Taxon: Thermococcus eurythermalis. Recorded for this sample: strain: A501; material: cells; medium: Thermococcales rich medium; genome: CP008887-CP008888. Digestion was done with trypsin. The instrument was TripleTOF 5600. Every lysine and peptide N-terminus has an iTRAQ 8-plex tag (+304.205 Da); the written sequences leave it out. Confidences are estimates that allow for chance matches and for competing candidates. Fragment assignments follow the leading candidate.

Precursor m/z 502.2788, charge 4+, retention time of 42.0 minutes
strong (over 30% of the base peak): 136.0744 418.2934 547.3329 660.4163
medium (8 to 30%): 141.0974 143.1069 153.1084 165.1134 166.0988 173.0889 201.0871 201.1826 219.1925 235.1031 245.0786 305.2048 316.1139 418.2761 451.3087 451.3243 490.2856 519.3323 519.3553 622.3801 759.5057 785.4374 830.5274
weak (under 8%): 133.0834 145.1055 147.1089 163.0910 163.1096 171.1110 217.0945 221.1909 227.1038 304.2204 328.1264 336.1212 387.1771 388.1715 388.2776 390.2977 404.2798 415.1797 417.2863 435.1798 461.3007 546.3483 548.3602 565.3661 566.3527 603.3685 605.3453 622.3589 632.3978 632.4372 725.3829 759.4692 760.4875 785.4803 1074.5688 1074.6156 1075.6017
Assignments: 451.3243 is y1 +K | 565.3661 is y2 +N | 622.3801 is y3 +G | 785.4374 is y4 +Y | 418.2934 is b1 +L | 547.3329 is b2 +E | 660.4163 is b3 +I | 759.5057 is b4 +V | 830.5274 is b5 +A | 1074.6156 is b7 +ED | 605.3453 is y3-NH3 | 390.2977 is a1 | 632.4372 is a3 | 171.1110 is internal-VA | 201.0871 is internal-AE | 316.1139 is internal-AED | 415.1797 is internal-VAED | 136.0744 is immonium Y
Best hit: LEIVAEDFYGNK - 0.99
Modifications: only the fixed ones | Formula: C78[13C]14H144N20[15N]2O27 | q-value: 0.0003 | Protein match: Phosphoesterase (TEU_07980, A0A097QUY6) | Protein's organism: Thermococcus eurythermalis | Observed mass: 2005.086 Da | Residues the ladder does not order: E6-D7